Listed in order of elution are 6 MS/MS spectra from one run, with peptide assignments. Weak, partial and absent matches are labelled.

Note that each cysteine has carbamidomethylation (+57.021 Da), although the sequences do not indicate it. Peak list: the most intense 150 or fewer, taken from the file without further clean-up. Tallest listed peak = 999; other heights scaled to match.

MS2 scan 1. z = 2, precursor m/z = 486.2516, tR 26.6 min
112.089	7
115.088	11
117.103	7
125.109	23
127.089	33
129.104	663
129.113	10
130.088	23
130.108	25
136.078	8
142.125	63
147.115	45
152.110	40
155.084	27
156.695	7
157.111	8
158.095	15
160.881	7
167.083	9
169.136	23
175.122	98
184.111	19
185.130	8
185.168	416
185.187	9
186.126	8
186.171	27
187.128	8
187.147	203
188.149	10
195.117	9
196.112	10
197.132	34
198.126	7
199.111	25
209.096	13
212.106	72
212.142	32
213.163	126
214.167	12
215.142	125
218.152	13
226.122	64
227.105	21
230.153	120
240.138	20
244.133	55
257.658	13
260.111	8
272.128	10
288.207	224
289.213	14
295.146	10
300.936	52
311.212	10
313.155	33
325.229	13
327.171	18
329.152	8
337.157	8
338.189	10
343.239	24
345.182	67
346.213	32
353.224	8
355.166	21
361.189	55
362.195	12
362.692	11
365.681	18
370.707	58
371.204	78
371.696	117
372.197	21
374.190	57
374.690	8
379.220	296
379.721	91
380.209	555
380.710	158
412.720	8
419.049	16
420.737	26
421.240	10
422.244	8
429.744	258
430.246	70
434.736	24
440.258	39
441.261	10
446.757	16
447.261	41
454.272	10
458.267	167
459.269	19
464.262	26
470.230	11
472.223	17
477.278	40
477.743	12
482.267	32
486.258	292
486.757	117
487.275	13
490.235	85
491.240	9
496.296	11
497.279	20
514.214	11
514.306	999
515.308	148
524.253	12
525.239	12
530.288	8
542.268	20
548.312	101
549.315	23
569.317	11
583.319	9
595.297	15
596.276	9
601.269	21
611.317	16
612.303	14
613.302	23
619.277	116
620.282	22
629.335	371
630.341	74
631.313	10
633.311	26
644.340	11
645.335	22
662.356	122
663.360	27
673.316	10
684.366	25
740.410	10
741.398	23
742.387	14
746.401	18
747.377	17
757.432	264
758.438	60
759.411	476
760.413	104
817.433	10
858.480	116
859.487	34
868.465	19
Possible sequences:
- (pyro)-QLKEEGER - likely, 80%
Observed mass: 970.489 Da
What each peak is: 112.089 Imm-R-NH3; 157.111 y1-H2O; 158.095 y1-NH3; 175.122 y1; 197.132 a2; 325.229 a3; 353.224 b3; 361.189 y3; 362.195 y3 iso1; 365.681 y6-NH3++; 374.190 y6++; 374.690 y6++ iso1; 454.272 a4; 464.262 b4-H2O; 472.223 y4-H2O; 482.267 b4; 490.235 y4; 491.240 y4 iso1; 583.319 a5; 601.269 y5-H2O; 611.317 b5; 619.277 y5; 620.282 y5 iso1; 747.377 y6
Looks chimeric with: LTKDPELR (2+), giving 215.142 b2; 288.207 y2; 343.239 b3; 458.267 b4; 514.306 y4; 629.335 y5; 684.366 b6; 757.432 y6; 858.480 y7

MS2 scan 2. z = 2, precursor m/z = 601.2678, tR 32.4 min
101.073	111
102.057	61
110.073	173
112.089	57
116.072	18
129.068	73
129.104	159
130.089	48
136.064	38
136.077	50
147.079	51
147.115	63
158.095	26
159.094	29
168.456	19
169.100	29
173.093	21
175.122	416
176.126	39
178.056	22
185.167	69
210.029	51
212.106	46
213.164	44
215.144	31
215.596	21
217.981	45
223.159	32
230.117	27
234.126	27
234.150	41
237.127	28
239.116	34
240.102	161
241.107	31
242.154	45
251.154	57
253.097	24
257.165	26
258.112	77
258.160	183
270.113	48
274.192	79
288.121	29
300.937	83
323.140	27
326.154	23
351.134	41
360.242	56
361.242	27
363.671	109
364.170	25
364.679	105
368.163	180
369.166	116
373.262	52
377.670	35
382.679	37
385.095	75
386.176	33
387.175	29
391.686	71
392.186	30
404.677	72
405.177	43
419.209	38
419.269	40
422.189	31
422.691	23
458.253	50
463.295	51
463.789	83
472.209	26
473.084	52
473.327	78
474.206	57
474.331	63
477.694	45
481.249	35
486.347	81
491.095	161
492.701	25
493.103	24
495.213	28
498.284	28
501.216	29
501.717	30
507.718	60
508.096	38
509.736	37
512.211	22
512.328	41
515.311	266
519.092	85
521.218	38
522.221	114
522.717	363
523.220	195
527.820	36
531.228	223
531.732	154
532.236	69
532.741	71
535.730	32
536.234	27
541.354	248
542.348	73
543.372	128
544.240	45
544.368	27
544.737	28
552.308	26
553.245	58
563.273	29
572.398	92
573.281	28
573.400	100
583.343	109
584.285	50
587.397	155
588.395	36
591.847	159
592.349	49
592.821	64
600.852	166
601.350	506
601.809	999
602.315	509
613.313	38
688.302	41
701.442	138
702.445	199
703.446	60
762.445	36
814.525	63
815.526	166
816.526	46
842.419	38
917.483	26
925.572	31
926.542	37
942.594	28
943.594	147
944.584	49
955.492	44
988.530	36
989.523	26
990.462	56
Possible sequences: no reliable match
Observed mass: 1200.521 Da

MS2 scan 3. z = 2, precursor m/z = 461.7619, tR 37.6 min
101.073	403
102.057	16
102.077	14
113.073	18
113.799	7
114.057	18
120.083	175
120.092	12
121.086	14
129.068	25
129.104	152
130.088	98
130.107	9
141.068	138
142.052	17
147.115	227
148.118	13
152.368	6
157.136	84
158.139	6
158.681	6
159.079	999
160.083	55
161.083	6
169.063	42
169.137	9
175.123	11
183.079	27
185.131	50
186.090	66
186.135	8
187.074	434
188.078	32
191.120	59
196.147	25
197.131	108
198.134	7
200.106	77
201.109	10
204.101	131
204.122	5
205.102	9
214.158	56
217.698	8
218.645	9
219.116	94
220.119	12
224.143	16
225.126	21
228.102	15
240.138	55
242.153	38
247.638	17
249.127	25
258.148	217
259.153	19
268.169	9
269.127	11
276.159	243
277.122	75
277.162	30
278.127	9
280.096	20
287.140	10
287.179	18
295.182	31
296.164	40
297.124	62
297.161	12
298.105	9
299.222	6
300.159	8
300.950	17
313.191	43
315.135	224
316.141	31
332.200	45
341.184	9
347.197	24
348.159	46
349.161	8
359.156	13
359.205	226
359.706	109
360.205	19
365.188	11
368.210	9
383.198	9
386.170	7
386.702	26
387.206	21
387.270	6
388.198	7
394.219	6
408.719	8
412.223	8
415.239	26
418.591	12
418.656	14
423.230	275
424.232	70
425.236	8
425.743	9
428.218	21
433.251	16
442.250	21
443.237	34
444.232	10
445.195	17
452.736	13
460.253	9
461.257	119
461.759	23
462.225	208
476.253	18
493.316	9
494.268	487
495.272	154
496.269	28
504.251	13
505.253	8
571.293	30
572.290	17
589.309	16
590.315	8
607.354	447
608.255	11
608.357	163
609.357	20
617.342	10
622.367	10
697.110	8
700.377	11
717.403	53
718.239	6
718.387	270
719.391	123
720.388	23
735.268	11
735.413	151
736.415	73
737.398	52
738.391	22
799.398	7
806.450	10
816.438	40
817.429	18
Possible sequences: not identified
Observed mass: 921.509 Da

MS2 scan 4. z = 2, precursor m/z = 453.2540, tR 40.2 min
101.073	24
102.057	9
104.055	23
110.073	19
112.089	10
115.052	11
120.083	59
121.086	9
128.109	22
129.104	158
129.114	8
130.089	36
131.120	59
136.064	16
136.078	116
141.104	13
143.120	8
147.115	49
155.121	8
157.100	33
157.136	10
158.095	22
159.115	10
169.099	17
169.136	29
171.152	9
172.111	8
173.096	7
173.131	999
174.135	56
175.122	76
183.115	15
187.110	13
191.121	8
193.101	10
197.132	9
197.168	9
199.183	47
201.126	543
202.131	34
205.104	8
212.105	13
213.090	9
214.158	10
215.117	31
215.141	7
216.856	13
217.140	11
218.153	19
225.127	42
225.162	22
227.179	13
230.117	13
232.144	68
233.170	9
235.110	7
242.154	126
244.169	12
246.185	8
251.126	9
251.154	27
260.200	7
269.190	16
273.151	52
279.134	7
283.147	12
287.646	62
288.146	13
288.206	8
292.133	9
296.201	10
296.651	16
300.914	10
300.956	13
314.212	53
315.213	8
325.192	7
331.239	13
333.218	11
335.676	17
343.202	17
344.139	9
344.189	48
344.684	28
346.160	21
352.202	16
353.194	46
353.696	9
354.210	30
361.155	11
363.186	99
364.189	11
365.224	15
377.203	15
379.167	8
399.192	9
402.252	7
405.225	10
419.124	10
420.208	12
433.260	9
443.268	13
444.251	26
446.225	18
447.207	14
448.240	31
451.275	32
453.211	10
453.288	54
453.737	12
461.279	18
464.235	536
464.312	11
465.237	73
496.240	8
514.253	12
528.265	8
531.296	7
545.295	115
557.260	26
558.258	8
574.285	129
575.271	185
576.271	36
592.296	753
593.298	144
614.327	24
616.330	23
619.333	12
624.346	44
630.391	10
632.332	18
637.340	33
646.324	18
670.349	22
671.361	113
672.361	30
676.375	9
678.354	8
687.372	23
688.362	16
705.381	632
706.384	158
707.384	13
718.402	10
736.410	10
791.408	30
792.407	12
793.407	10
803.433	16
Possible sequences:
- SLIQTMGR - very likely, 95%
Mods: none
Precursor mass error: +14.8 ppm
Bond coverage: 6 of 7
From protein: UvrABC system protein B (uvrB, A0A1D2LJC5)
Observed mass: 904.493 Da
What each peak is: 101.073 Imm-Q; 104.055 Imm-M; 112.089 Imm-R-NH3; 129.114 Imm-R; 158.095 y1-NH3; 173.131 a2; 174.135 a2 iso1; 175.122 y1; 183.115 b2-H2O; 199.183 internal LI-CO; 201.126 b2; 202.131 b2 iso1; 212.105 internal QT-H2O; 214.158 internal IQ-CO; 215.117 y2-NH3; 227.179 internal LI; 230.117 internal QT; 232.144 y2; 242.154 internal IQ; 287.646 y5-H2O++; 288.146 y5-H2O++ iso1; 296.201 b3-H2O; 296.651 y5++; 314.212 b3; 315.213 b3 iso1; 325.192 internal IQT-H2O; 343.202 internal IQT; 344.189 y6-H2O++; 344.684 y6-NH3++; 346.160 y3-NH3; 353.194 y6++; 353.696 y6++ iso1; 363.186 y3; 364.189 y3 iso1; 444.251 prec-H2O++; 446.225 y4-H2O; 447.207 y4-NH3; 464.235 y4; 465.237 y4 iso1; 574.285 y5-H2O; 575.271 y5-NH3; 576.271 y5-NH3 iso1; 592.296 y5; 593.298 y5 iso1; 687.372 y6-H2O; 705.381 y6; 706.384 y6 iso1; 707.384 y6 iso2

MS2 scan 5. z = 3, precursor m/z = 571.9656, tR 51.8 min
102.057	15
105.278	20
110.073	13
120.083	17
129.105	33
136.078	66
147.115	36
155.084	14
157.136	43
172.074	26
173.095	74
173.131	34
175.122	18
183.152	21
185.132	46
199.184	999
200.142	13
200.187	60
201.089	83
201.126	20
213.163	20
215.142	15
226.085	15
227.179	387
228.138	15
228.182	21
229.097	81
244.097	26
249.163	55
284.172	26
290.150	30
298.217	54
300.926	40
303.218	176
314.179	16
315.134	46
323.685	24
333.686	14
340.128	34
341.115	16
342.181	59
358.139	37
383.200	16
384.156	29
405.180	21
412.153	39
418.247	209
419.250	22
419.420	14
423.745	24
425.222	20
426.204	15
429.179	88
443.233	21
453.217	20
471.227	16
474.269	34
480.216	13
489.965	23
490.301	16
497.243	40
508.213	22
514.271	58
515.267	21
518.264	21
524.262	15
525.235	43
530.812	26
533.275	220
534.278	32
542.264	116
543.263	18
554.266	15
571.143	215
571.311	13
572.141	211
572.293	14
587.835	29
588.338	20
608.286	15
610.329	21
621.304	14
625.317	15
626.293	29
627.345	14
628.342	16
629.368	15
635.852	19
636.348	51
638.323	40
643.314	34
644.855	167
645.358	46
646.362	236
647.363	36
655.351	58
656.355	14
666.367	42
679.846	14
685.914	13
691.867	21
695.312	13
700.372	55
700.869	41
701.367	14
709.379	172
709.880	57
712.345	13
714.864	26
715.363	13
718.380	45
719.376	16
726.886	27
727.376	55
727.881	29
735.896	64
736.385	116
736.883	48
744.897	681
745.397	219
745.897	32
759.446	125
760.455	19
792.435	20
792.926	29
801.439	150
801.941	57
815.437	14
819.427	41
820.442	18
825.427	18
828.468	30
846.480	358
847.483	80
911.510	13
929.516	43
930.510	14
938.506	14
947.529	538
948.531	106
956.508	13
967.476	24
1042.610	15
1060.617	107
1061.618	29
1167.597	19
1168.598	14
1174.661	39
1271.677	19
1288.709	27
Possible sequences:
- DYFDLTLISKENQK - toss-up, 50%
- DYFDLLTISKENQK - long shot, 20%
Observed mass: 1712.875 Da
What each peak is for the first candidate: 102.057 Imm-E; 120.083 Imm-F; 129.105 y1-H2O; 136.078 Imm-Y; 147.115 y1; 323.685 y5++; 423.745 y7++; 518.264 y4; 530.812 y9++; 636.348 y11-NH3++; 646.362 y5; 647.363 y5 iso1; 828.468 y7-H2O; 846.480 y7; 847.483 y7 iso1; 1042.610 y9-H2O; 1060.617 y9; 1061.618 y9 iso1
Looks chimeric with: LLAENNLTSLIDDRK (3+), giving 227.179 b2; 298.217 b3; 303.218 y2; 418.247 y3; 533.275 y4; 655.351 b6; 759.446 y6; 947.529 y8; 1174.661 y10; 1288.709 y11

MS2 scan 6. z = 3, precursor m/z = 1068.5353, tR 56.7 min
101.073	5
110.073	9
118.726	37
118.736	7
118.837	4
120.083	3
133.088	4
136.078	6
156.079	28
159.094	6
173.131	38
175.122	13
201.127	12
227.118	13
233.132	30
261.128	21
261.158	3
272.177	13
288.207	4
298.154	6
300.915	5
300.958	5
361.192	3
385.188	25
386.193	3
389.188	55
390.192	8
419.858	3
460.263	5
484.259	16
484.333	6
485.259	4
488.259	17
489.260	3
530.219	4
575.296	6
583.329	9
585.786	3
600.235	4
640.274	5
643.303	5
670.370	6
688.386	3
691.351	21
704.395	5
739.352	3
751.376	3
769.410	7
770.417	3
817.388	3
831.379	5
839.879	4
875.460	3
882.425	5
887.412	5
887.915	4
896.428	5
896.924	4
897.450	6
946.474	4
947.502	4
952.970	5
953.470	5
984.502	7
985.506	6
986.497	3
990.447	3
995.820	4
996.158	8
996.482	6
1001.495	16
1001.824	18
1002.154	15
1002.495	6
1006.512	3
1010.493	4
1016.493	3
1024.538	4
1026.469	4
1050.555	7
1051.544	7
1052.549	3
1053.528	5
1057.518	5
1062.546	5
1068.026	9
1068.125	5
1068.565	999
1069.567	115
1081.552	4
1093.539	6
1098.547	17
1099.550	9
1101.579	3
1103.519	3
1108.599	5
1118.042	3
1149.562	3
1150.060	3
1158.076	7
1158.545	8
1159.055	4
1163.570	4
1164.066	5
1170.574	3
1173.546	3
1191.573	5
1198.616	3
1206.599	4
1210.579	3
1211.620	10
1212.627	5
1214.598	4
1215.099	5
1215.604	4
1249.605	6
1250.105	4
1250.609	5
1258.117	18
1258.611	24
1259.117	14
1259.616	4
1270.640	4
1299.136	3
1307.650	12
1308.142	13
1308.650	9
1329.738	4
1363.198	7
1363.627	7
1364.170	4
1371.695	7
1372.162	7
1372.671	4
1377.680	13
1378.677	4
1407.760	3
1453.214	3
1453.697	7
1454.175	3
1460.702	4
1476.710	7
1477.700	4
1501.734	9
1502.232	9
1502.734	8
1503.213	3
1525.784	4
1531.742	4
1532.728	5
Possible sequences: no confident match
Observed mass: 3202.584 Da

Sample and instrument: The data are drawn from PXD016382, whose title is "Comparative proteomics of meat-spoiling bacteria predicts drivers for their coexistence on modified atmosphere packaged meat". Sample conditions: material: bacterial cells; medium: meat simulation medium; time: exponential growth phase. Proteolysis: trypsin. Peptides were fragmented with HCD and the spectra were recorded on Q Exactive HF-X.